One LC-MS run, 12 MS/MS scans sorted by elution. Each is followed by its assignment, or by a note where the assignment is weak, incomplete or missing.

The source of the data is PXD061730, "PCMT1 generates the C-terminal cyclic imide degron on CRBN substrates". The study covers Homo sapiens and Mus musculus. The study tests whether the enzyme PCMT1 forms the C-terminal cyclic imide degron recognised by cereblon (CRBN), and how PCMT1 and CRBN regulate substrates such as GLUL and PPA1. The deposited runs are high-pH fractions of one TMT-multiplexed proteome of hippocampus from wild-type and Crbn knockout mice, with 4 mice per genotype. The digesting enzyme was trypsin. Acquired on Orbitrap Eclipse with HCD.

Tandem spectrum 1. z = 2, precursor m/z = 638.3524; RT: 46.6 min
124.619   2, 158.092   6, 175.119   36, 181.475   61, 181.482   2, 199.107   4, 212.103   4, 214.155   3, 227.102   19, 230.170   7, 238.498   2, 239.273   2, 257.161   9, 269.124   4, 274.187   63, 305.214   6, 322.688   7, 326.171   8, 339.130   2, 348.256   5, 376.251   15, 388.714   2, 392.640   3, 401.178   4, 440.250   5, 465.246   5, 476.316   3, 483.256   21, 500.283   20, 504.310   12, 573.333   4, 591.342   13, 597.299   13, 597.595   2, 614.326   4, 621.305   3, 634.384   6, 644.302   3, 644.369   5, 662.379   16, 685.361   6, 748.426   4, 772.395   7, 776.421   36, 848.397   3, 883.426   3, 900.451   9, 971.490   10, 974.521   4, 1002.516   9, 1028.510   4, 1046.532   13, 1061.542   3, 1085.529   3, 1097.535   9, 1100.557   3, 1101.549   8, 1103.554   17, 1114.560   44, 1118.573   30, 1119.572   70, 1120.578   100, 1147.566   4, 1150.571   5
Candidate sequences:
1. (tmtpro)-AQSANPEVR - very high
Elemental formula: C47[13C]7H91N15[15N]2O18; Precursor mass error: -0.1 ppm; Protein's organism: Mus musculus; Residues whose order the peaks leave open: P6-E7
Peak labels: 158.092: y1-NH3 | 175.119: y1 | 257.161: y2-NH3 | 274.187: y2 | 305.214: whole tag | 326.171: internal-PEV | 348.256: a1 | 376.251: b1 | 401.178: internal-QSAN | 476.316: a2 | 483.256: y4-NH3 | 500.283: y4 | 504.310: b2 | 573.333: b3-H2O | 591.342: b3 | 597.299: y5-NH3 | 614.326: y5 | 634.384: a4 | 644.369: b4-H2O | 662.379: b4 | 685.361: y6 | 748.426: a5 | 772.395: y7 | 776.421: b5 | 883.426: y8-NH3 | 900.451: y8 | 974.521: a7 | 1002.516: b7

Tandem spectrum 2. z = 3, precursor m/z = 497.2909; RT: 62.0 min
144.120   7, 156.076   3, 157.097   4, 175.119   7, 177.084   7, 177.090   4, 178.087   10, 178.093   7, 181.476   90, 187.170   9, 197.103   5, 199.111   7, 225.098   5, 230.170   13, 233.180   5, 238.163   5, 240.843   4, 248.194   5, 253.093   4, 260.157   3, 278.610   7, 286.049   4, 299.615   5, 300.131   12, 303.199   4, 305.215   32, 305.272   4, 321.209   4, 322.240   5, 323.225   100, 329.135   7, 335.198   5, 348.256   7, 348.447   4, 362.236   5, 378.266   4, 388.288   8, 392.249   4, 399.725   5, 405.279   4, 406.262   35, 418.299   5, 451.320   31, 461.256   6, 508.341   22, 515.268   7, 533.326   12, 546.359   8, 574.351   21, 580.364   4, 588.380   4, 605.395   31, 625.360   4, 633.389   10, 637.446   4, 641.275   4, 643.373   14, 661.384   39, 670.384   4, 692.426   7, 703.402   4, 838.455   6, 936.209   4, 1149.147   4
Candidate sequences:
1. (tmtpro)-TPASHSPGK(tmtpro) - very high
Elemental formula: C53[13C]14H110N14[15N]4O19; Precursor mass error: -2.5 ppm; Protein's organism: Mus musculus; Residues whose order the peaks leave open: P2-A3
Peak labels: 303.199: y3^2 | 305.215: whole tag | 378.266: a1 | 399.725: b5^2 | 406.262: b1 | 451.320: y1 | 508.341: y2 | 546.359: a3 | 574.351: b3 | 605.395: y3 | 633.389: a4 | 643.373: b4-H2O | 661.384: b4 | 692.426: y4

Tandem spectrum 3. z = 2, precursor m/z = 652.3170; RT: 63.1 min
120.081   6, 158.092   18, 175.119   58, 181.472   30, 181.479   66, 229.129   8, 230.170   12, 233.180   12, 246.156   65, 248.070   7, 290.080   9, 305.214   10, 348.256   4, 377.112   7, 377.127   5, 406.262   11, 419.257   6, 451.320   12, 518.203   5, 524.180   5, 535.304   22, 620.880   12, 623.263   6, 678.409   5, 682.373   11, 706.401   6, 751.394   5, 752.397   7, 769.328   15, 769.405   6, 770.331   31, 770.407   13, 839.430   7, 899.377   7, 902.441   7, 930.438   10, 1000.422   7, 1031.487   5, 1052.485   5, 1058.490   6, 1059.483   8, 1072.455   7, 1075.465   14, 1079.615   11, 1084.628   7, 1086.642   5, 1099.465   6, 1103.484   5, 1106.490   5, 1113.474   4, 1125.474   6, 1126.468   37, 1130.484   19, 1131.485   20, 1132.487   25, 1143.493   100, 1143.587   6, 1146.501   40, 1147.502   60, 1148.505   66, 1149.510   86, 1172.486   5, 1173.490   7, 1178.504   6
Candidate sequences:
1. (tmtpro)-TEFSC(cam)EAR - very high
Elemental formula: C48[13C]7H87N13[15N]2O19S; Precursor mass error: -0.3 ppm; Protein's organism: Mus musculus; Residues whose order the peaks leave open: C5-E6
Peak labels: 120.081: immonium F | 158.092: y1-NH3 | 175.119: y1 | 229.129: y2-NH3 | 246.156: y2 | 305.214: whole tag | 377.112: internal-SC(cam)E | 406.262: b1 | 518.203: y4-NH3 | 524.180: internal-EFSC(cam) | 535.304: b2 | 682.373: b3 | 751.394: b4-H2O | 769.328: y6 | 769.405: b4

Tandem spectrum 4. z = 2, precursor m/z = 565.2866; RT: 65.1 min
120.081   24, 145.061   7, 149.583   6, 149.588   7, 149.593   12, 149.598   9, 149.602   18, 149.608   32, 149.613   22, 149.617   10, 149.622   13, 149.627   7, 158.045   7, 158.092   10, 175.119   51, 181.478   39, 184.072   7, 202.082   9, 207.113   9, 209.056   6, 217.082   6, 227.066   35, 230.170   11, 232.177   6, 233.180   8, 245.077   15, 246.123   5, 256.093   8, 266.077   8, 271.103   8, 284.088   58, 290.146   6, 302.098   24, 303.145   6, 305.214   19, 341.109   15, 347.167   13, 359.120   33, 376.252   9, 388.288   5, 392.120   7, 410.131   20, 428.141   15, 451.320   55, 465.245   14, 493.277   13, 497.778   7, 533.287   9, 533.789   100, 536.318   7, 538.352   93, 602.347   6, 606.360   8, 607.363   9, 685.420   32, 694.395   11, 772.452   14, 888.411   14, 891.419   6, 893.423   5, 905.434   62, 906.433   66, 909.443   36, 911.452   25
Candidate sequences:
1. (tmtpro)-MGLSM(ox)DR - high
Elemental formula: C39[13C]7H81N11[15N]2O15S2; Precursor mass error: -0.5 ppm; Residues whose order the peaks leave open: M1-G2, S4-M5
Peak labels: 158.092: y1-NH3 | 175.119: y1 | 290.146: y2 | 305.214: whole tag | 493.277: b2 | 533.287: parent-CH4SO^2 | 606.360: b3

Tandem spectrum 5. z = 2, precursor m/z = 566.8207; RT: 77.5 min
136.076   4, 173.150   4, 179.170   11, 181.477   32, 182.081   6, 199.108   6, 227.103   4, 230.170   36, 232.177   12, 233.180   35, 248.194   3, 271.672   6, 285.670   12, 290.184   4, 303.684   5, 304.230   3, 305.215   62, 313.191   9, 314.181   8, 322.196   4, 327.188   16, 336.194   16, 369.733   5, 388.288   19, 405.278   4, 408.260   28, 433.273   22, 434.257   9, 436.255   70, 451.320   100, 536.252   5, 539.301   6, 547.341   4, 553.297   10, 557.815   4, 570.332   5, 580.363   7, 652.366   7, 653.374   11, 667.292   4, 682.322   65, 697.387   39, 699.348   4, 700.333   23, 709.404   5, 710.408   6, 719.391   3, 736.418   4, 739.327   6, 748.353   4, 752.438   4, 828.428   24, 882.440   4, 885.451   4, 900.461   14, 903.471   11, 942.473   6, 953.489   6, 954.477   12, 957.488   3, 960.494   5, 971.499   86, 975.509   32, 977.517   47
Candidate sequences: none found

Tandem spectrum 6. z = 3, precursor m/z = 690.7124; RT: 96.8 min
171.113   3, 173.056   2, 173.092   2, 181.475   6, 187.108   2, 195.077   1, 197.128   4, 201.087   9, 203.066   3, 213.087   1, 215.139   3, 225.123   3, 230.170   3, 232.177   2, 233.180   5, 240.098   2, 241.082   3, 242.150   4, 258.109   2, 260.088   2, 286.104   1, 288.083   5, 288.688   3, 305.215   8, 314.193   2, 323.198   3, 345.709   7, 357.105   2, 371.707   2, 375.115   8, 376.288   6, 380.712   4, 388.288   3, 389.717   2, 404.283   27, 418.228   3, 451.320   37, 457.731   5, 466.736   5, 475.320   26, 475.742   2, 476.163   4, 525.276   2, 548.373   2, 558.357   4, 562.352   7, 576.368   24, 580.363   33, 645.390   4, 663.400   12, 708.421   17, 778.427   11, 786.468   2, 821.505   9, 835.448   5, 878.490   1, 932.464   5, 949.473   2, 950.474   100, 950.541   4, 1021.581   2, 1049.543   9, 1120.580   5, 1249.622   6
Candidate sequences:
1. (tmtpro)-VATSDGDVAELQEK(tmtpro) - very high
Elemental formula: C76[13C]14H150N18[15N]4O32; Precursor mass error: +0.8 ppm; Residues whose order the peaks leave open: none
Peak labels: 171.113: internal-VA | 173.056: internal-DG | 173.092: internal-AT | 201.087: internal-AE | 203.066: internal-SD | 240.098: internal-QE-H2O | 242.150: internal-LQ | 258.109: internal-QE | 260.088: internal-SDG | 288.083: internal-DGD | 305.215: whole tag | 345.709: y3-H2O^2 | 375.115: internal-SDGD | 376.288: a1 | 404.283: b1 | 451.320: y1 | 475.320: b2 | 548.373: a3 | 558.357: b3-H2O | 562.352: y2-H2O | 576.368: b3 | 580.363: y2 | 645.390: b4-H2O | 663.400: b4 | 708.421: y3 | 778.427: b5 | 821.505: y4 | 835.448: b6 | 932.464: b7-H2O | 950.474: b7 | 950.541: y5 | 1021.581: y6 | 1049.543: b8 | 1120.580: b9 | 1249.622: b10

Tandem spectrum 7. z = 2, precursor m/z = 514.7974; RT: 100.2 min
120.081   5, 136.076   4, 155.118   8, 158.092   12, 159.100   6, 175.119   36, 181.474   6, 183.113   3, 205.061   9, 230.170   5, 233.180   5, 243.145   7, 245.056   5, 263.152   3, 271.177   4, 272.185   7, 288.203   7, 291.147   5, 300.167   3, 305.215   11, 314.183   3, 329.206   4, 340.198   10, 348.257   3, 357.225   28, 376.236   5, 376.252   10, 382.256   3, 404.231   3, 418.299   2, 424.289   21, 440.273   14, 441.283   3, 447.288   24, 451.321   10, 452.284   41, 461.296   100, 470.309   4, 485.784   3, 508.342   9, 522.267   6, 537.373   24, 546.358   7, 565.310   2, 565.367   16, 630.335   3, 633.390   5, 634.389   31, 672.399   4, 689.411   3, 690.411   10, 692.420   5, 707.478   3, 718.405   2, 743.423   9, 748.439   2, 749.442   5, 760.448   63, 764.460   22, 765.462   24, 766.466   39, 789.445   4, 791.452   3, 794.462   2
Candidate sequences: unidentified

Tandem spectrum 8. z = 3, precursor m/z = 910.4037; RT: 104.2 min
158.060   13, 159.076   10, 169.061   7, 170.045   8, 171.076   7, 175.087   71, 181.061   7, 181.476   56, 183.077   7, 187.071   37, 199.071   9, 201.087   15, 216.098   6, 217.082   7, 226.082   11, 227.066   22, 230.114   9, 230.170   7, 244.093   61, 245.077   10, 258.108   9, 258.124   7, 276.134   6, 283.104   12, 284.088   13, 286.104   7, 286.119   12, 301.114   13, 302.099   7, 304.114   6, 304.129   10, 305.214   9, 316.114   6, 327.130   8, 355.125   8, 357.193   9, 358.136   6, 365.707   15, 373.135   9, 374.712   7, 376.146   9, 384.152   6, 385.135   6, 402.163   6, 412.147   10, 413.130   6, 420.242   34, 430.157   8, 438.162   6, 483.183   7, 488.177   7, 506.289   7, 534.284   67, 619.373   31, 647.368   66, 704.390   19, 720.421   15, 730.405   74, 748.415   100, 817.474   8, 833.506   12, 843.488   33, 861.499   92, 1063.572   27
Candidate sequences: none found

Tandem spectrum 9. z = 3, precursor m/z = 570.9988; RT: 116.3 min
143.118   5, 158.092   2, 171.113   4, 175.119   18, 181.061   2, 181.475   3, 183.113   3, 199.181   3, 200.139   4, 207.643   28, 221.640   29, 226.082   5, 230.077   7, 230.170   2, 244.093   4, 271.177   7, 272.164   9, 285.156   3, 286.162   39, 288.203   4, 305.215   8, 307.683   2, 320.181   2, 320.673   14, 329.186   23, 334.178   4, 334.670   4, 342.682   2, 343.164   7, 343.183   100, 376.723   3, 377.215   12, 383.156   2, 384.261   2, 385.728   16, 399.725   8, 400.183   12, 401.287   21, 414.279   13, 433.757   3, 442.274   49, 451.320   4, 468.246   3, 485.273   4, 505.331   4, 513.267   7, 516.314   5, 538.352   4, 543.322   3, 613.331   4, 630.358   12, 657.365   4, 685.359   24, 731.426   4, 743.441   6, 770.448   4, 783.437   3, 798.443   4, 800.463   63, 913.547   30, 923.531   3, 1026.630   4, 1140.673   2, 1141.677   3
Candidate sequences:
1. (tmtpro)-HENIIGINDIIR - very high
Elemental formula: C69[13C]7H128N20[15N]2O22; Precursor mass error: -0.2 ppm; Residues whose order the peaks leave open: none
Peak labels: 143.118: internal-IG-CO | 158.092: y1-NH3 | 171.113: internal-IG | 175.119: y1 | 221.640: b1^2 | 226.082: internal-EN-H2O | 230.077: internal-ND | 244.093: internal-EN | 271.177: y2-NH3 | 285.156: internal-GIN | 286.162: b2^2 | 288.203: y2 | 305.215: whole tag | 334.178: b3-H2O^2 | 334.670: b3-NH3^2 | 343.164: internal-IND | 343.183: b3^2 | 384.261: y3-NH3 | 399.725: b4^2 | 400.183: internal-GIND | 401.287: y3 | 414.279: a1 | 442.274: b1 | 516.314: y4 | 543.322: a2 | 613.331: y5-NH3 | 630.358: y5 | 657.365: a3 | 685.359: b3 | 743.441: y6 | 770.448: a4 | 783.437: y7-NH3 | 798.443: b4 | 800.463: y7 | 913.547: y8 | 1026.630: y9 | 1140.673: y10 | 1141.677: y10 isotope

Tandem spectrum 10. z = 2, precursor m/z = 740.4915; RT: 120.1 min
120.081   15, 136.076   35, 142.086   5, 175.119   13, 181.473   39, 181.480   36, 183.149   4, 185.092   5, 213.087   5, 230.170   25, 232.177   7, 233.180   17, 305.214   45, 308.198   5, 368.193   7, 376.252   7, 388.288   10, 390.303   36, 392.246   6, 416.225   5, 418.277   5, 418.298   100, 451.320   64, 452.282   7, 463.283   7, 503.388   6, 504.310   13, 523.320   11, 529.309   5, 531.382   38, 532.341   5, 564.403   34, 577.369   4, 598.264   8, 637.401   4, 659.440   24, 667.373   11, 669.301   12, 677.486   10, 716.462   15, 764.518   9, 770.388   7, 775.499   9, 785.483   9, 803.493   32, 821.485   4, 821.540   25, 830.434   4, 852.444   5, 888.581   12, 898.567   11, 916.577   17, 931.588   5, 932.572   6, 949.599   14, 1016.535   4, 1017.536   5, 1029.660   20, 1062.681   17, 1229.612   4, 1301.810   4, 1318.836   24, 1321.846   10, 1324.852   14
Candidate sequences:
1. (tmtpro)-LIQGSILK(tmtpro) - very high
Elemental formula: C56[13C]14H124N12[15N]4O17; Precursor mass error: +0.2 ppm; Protein's organism: Mus musculus; Residues whose order the peaks leave open: none
Peak labels: 305.214: whole tag | 390.303: a1 | 418.298: b1 | 451.320: y1 | 503.388: a2 | 531.382: b2 | 564.403: y2 | 659.440: b3 | 677.486: y3 | 716.462: b4 | 764.518: y4 | 775.499: a5 | 785.483: b5-H2O | 803.493: b5 | 821.540: y5 | 888.581: a6 | 898.567: b6-H2O | 916.577: b6 | 931.588: y6-H2O | 932.572: y6-NH3 | 949.599: y6 | 1029.660: b7 | 1062.681: y7

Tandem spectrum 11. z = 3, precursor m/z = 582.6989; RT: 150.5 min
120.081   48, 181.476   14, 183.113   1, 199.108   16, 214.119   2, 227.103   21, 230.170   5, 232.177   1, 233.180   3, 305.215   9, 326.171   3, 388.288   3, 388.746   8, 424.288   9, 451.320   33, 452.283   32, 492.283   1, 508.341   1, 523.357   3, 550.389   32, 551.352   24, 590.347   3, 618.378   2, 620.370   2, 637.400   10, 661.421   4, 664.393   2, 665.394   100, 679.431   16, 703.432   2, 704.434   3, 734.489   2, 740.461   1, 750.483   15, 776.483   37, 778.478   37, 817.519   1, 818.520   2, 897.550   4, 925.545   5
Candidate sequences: unknown

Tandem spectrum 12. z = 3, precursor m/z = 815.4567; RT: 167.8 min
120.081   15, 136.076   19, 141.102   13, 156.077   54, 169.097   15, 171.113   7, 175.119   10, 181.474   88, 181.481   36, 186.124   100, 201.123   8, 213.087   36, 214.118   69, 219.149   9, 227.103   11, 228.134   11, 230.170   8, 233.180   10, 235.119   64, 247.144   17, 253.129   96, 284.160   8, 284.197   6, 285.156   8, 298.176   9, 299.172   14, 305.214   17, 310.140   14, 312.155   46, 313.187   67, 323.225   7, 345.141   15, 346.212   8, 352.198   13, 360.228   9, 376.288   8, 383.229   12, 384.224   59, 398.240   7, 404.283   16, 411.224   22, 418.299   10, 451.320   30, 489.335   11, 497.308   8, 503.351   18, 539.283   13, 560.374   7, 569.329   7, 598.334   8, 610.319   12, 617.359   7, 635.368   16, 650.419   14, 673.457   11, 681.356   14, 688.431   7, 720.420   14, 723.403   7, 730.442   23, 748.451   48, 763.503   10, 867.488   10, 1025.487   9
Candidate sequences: no confident match